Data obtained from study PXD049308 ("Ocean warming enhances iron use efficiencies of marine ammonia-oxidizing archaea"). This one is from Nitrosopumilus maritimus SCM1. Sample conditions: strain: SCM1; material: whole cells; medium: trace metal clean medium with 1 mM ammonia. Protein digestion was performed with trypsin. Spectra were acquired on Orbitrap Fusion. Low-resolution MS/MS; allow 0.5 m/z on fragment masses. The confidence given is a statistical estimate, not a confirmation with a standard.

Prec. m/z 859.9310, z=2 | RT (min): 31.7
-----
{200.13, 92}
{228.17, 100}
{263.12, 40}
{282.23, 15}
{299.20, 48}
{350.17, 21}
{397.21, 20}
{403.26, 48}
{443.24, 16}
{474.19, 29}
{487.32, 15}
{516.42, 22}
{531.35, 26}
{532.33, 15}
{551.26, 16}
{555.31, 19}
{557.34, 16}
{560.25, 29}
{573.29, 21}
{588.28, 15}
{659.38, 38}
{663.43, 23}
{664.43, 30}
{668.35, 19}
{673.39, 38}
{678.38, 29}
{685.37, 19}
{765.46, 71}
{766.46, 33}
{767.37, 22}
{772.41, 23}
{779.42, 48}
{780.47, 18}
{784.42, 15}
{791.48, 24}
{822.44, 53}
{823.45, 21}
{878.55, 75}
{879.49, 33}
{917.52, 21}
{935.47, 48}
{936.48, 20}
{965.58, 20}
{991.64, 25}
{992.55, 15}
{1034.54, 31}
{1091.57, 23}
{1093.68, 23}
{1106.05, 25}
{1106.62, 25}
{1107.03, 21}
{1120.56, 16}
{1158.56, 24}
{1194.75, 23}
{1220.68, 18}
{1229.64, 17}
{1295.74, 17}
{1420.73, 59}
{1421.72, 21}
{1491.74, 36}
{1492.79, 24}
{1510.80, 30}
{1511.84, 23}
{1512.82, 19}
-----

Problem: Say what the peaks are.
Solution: 263.12 is y2 +PF, 350.17 is y3 +S, 487.32 is y4 +H, 588.28 is y5 +T, 659.38 is y6 +A, 822.44 is y7 +Y, 935.47 is y8 +L, 1034.54 is y9 +V, 1420.73 is y13, 1491.74 is y14 +A, 228.17 is b2 +NL, 299.20 is b3 +A, 443.24 is b5 +GS, 557.34 is b6 +N, 685.37 is b7 +Q, 784.42 is b8 +V, 917.52 is y8-H2O, 282.23 is b3-NH3, 668.35 is b7-NH3, 200.13 is a2, 823.45 is y7 M+1, 936.48 is y8 M+1, 1421.72 is y13 M+1, 1492.79 is y14 M+1

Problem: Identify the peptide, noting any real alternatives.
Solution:
1. NLAGSNQVLYATHSPF, 0.99

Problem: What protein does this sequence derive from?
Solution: Endonuclease GajA/Old nuclease/RecF-like AAA domain-containing protein (Nmar_1398, A9A3N2), residues 404 to 419.

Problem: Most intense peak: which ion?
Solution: Peak m/z 228.17 -> b2: the first 2 residues (NL), charge 1+.

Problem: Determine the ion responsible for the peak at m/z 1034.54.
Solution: m/z 1034.54: y9, the last 9 residues (VLYATHSPF), charge 1+.

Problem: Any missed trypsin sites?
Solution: Zero missed sites.